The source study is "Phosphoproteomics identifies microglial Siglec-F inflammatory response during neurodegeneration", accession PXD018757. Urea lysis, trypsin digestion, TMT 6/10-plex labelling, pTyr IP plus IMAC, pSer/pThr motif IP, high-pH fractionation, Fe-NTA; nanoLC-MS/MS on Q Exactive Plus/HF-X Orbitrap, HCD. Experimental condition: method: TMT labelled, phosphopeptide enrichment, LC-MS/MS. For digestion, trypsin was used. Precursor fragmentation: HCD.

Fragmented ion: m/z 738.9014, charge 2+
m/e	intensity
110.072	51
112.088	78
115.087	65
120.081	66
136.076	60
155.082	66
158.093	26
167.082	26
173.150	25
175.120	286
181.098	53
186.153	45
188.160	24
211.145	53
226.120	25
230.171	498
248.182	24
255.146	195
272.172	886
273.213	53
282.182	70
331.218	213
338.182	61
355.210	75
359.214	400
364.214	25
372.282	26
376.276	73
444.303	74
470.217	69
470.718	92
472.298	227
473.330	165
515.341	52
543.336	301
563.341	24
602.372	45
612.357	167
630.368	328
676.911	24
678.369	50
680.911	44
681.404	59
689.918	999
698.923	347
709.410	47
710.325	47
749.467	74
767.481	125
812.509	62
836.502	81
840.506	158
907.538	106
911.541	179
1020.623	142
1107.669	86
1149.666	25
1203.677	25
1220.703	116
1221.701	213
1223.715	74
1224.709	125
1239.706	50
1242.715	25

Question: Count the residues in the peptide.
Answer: 11 amino acid residues.

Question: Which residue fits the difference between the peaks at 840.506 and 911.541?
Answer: Between the peaks lies a gap of 71.035, matching alanine (A), for which the residue mass is 71.037.

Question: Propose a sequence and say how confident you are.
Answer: [+229.1629]-ELASPLALT[+79.9663]PR
How sure: 90%

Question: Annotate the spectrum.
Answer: 112.088 imm R-NH3, 158.093 y1-NH3, 175.120 y1, 211.145 int(PL), 230.171 tag ion, 255.146 y2-NH3, 272.172 y2, 282.182 int(PLA), 331.218 a1, 355.210 y3-H3PO4, 359.214 b1, 444.303 a2, 472.298 b2, 515.341 a3, 543.336 b3, 602.372 a4, 612.357 b4-H2O, 630.368 b4, 689.918 precursor-H3PO4(2+), 709.410 b5-H2O, 749.467 y7-H3PO4, 812.509 a6, 836.502 y8-H3PO4, 840.506 b6, 907.538 y9-H3PO4, 911.541 b7, 1020.623 y10-H3PO4, 1107.669 b9-H3PO4

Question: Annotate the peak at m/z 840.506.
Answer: m/z 840.506 is labelled b6, which refers to the first 6 residues (ELASPL), charge 1+.

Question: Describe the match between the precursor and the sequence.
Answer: We calculate m/z 738.9049, so the error is -4.7 ppm.

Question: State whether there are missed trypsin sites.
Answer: No missed sites.

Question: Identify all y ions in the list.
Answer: y1 and y2.